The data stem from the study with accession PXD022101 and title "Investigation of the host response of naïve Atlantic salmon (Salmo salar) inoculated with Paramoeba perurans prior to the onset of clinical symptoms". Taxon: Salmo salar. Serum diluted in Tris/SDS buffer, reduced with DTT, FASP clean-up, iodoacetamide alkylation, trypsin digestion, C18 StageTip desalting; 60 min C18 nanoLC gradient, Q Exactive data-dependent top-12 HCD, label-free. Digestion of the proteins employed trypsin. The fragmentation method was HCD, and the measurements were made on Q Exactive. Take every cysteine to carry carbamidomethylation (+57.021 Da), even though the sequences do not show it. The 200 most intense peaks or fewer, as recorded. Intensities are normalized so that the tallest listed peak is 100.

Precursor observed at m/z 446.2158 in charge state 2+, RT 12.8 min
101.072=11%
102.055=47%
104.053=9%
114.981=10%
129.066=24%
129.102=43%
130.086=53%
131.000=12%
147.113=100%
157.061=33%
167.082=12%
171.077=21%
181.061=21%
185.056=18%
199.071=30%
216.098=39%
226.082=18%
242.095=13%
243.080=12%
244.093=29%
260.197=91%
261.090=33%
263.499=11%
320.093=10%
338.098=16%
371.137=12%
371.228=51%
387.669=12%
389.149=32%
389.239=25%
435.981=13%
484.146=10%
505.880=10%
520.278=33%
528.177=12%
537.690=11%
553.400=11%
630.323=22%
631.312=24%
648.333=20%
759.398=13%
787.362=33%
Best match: NEQMEIK (high)
Formula: C36H62N10O14S; Mass error: +0.3 ppm; Explained intensity: 67%; Source protein: LOW QUALITY PROTEIN: complement C3 (LOC106586139, A0A1S3PMF1); Protein positions: 831-837; Observed mass: 890.417 Da; Order taken from the database: N1-E2
Fragment assignments: 101.072 (immonium Q), 102.055 (immonium E), 104.053 (immonium M), 129.102 (y1-H2O), 130.086 (y1-NH3), 147.113 (y1), 216.098 (a2), 226.082 (b2-H2O), 243.080 (int ME-H2O), 244.093 (b2), 260.197 (y2), 261.090 (int ME), 371.137 (int EQM-H2O), 371.228 (y3-H2O), 389.149 (int EQM), 389.239 (y3), 520.278 (y4), 630.323 (y5-H2O), 631.312 (y5-NH3), 648.333 (y5)